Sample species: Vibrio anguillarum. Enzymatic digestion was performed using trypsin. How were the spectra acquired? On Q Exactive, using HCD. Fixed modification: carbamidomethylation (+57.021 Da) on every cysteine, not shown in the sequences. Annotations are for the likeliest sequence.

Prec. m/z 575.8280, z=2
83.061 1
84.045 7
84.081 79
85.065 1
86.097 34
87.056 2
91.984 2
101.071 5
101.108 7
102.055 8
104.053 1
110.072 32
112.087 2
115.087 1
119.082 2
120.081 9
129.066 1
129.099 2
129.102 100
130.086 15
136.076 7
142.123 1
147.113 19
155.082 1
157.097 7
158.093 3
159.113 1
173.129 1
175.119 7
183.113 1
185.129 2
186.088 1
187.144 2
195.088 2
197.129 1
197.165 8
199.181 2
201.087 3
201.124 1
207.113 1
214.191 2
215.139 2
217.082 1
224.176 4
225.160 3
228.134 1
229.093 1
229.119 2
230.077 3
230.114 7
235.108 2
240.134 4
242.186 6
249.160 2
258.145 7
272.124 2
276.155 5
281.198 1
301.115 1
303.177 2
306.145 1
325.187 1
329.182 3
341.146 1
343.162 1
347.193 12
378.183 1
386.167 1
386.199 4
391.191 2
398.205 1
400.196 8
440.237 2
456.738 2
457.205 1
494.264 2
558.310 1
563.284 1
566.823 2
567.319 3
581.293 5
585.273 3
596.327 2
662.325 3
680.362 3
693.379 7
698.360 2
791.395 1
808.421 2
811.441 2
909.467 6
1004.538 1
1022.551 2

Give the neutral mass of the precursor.
The m/z less the proton mass (1.00728), all multiplied by 2, is 1149.641 Da.

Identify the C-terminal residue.
Lysine (K)

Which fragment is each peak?
y1 147.113, y2 276.155, y3 347.193, y4 494.264, y5 581.293, y6 680.362, y7 808.421, y8 909.467, y9 1022.551, b2 242.186, b9 1004.538, y1-H2O 129.102, y1-NH3 130.086, y2-H2O 258.145, y3-H2O 329.182, y5-H2O 563.284, y7-NH3 791.395, b2-H2O 224.176, b2-NH3 225.160, a1 101.108, a2 214.191, p-H2O²⁺ 566.823, p-NH3²⁺ 567.319, SFA internal 306.145, imm(E-H2O) 84.045, imm(K-NH3) 84.081, imm(L/I) 86.097, imm(Q) 101.071, imm(E) 102.055, imm(F) 120.081

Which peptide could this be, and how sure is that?
KLTQVSFAEK
Certainty: very high

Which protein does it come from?
Acetylornithine aminotransferase (argD, A0A289GDW2), residues 91 to 100.

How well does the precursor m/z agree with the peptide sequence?
The expected m/z is 575.8270, making the error +1.8 ppm.

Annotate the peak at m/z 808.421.
At m/z 808.421: y7, corresponding to the last 7 residues (QVSFAEK), charge 1+.